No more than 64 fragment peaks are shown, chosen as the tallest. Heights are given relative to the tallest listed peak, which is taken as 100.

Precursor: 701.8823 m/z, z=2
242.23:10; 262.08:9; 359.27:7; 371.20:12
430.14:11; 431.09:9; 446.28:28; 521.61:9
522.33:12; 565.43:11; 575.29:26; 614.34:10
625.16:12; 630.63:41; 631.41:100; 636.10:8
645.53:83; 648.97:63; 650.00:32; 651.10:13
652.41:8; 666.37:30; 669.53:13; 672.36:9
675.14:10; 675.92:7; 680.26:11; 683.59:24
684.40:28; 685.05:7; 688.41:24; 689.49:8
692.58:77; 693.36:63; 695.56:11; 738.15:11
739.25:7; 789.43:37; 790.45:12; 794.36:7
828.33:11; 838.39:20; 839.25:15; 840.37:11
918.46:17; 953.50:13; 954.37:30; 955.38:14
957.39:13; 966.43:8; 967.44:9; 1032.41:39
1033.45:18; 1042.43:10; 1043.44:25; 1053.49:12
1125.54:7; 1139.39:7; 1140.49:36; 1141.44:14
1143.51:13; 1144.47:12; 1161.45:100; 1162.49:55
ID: IKENETLESALR (99%)
Monoisotopic mass: 1401.7464 Da | Intensity explained: 42% | Backbone bonds with an ion: 9 of 11 | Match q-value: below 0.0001 | Source protein: Small ribosomal subunit protein bS21 (rpsU, A0A0U3GC77) | Location: 6-17
Fragment ions: 359.27 y3 | 446.28 y4 | 575.29 y5 | 688.41 y6 | 789.43 y7 | 918.46 y8 | 1032.41 y9 | 1161.45 y10 | 645.53 y11²⁺ | 242.23 b2 | 371.20 b3 | 614.34 b5 | 828.33 b7 | 957.39 b8 | 1143.51 y10-H2O | 692.58 parent-H2O²⁺ | 689.49 y6 13C | 790.45 y7 13C | 1033.45 y9 13C | 1162.49 y10 13C

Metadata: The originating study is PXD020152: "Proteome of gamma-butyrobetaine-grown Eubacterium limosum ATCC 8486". The sample analysed here came from Eubacterium limosum. Recorded for this sample: strain: ATCC 8486; genome: CP019962.1; material: cells; treatment: gamma-butyrobetaine as growth substrate; dose: 50 mM; medium: defined anaerobic low salt medium. The proteins underwent trypsin digestion. Mass spectrometer: Orbitrap Fusion. The fragment scans are low resolution (about ±0.5 m/z).